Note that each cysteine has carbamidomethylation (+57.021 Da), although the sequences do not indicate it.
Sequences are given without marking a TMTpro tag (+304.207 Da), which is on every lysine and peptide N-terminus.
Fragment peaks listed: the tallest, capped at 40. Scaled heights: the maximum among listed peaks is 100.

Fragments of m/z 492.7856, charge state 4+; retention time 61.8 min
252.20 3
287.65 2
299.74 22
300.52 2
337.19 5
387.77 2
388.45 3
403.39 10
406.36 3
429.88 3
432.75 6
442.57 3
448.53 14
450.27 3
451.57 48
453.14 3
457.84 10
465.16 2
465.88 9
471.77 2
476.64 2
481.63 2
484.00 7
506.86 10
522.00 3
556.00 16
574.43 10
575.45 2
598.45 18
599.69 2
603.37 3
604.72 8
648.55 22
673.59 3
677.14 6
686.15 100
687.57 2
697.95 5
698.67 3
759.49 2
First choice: TPAVTQHAPYFK (0.99)
Theoretical neutral mass: 1967.1126 Da | Precursor error: +0.4 ppm | Matched intensity: 69% | Backbone bonds with an ion: 7 of 11 | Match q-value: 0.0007 | Termini: one end was not made by the enzyme
Marked peaks:
299.74  y2++
406.36  b1+
429.88  y4++
451.57  y1+ or b6++
556.00  b8++
574.43  b3+
575.45  b3+ 13C
598.45  y2+
604.72  b9++
648.55  y8++
673.59  b4+
686.15  b10++
697.95  y9++
759.49  b11++

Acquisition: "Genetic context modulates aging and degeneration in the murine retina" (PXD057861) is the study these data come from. The material is from Mus musculus. Sample details: material: retina; mixed conditions: nine mouse strains at 4, 12 and 18 months, both sexes, plus pooled carrier channel. Cleaved with trypsin. Instrument and fragmentation method: Orbitrap Eclipse, CID. Fragment tolerance: 0.5 m/z.